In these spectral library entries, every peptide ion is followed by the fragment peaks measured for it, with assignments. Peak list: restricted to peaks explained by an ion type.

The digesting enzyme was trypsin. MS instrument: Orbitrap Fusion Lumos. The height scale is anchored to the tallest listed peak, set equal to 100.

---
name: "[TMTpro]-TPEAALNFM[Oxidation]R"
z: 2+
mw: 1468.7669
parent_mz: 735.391
mz: [305.213, 378.267, 406.261, 632.353, 703.387, 774.426, 887.516, 1000.517, 1001.538, 1064.523, 1120.630, 1148.617]
intensity: [9, 5, 18, 5, 100, 12, 5, 24, 7, 4, 5, 3]
ann: ["intact tag", "a1", "b1", "b3", "b4", "b5", "b6", "y9-CH4SO", "b7", "y9", "a8", "b8"]
Probability: 99%

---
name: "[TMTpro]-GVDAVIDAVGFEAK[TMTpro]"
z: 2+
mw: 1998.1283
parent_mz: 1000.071
mz: [305.214, 362.235, 433.311, 451.319, 461.305, 522.358, 576.330, 647.370, 651.399, 718.442, 746.437, 798.468, 855.490, 859.521, 954.551, 974.549, 1025.598, 1045.583, 1140.614, 1144.664, 1201.676, 1253.703, 1348.731, 1423.815]
intensity: [13, 27, 10, 66, 28, 65, 100, 65, 22, 17, 96, 23, 83, 42, 30, 61, 58, 57, 51, 47, 19, 34, 14, 28]
ann: ["intact tag", "b1", "a2", "y1", "b2", "y2", "b3", "b4", "y3", "a5", "b5", "y4", "y5", "b6", "y6", "b7", "y7", "b8", "y8", "b9", "b10", "y9", "b11", "y11"]
Probability: 99%

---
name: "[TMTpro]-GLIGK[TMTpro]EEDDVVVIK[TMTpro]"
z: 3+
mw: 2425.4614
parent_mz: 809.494
mz: [305.214, 362.235, 447.324, 451.319, 475.319, 539.368, 564.403, 588.403, 603.888, 645.421, 663.471, 668.407, 725.922, 762.538, 783.435, 803.492, 832.969, 861.607, 882.503, 920.039, 932.038, 988.580, 1091.670, 1220.701, 1349.750, 1565.863, 1664.928, 1763.995, 1863.076]
intensity: [15, 9, 5, 67, 23, 7, 52, 20, 11, 5, 50, 10, 32, 26, 100, 12, 61, 21, 66, 14, 51, 17, 5, 5, 5, 8, 5, 7, 5]
ann: ["intact tag", "b1", "a2", "y1", "b2", "b5^2+", "y2", "b3", "b6^2+", "b4", "y3", "b7^2+", "b8^2+", "y4", "b9^2+", "precursor-H2O^3+", "b10^2+", "y5", "b11^2+", "y11^2+", "b12^2+", "b13^2+", "y7", "y8", "y9", "b9", "b10", "b11", "b12"]
Probability: 99%